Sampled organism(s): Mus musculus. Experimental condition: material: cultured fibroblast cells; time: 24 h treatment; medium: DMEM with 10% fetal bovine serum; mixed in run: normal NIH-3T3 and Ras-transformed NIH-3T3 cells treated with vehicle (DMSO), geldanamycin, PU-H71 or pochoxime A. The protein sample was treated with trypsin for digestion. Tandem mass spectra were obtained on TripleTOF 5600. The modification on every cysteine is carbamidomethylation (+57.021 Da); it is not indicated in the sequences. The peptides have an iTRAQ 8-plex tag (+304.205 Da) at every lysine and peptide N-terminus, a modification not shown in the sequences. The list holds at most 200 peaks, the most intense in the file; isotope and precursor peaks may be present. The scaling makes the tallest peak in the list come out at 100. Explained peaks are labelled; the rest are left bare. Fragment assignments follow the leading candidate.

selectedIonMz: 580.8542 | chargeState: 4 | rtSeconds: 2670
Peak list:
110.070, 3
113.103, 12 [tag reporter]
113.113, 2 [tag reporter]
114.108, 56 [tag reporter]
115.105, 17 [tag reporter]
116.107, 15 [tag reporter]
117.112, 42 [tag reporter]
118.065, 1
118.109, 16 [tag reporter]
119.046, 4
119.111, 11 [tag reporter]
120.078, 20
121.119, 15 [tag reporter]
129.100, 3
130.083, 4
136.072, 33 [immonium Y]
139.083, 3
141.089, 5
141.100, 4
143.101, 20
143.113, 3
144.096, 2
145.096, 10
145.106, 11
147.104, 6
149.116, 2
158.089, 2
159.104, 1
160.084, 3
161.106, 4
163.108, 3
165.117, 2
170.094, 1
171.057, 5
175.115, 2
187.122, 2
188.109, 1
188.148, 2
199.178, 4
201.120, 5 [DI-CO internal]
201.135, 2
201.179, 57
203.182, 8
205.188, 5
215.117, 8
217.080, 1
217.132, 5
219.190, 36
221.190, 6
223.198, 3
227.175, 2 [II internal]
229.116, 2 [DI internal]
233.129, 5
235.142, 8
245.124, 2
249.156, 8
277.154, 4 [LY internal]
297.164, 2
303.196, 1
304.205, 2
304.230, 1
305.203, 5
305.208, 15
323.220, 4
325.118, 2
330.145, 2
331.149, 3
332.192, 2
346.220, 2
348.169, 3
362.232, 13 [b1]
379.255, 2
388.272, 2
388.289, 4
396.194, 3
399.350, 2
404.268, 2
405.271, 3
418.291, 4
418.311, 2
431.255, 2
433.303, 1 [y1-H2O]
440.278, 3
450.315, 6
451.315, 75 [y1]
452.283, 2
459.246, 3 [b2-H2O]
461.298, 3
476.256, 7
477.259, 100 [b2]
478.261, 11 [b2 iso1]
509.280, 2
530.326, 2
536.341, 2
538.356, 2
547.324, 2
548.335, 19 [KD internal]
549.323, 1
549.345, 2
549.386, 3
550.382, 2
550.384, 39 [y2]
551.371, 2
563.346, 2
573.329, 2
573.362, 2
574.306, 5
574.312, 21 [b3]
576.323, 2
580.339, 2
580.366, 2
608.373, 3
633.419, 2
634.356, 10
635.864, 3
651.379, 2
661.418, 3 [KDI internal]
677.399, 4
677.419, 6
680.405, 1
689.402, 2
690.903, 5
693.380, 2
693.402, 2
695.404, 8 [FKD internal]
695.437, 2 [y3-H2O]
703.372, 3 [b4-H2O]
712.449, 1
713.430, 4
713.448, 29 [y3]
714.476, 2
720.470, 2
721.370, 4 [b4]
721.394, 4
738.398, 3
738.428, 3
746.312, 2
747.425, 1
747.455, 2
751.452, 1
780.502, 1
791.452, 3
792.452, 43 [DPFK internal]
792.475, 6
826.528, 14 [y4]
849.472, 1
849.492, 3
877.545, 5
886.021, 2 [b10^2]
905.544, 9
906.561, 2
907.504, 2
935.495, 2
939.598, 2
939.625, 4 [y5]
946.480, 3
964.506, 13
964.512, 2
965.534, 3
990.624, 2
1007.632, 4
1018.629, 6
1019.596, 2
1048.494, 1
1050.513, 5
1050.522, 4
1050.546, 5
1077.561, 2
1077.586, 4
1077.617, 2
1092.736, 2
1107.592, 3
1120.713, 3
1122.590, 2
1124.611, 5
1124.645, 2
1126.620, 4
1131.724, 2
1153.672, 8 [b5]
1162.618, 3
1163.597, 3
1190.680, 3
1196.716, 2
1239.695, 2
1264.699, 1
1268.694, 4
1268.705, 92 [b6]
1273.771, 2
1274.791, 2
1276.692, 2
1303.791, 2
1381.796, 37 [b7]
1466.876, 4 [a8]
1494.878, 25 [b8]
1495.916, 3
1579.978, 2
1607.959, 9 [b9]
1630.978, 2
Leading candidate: GDPFKDIILYVK (0.99)
Modified residues: only the fixed ones
Chemical formula: C89[13C]21H178N23[15N]3O27
Mass error: -4.0 ppm
Share of listed intensity explained: 56%
Bonds covered: 11 of 11
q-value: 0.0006
Protein match: eIF5-mimic protein 2 (Bzw1, Q9CQC6)
Order not shown by the fragments: none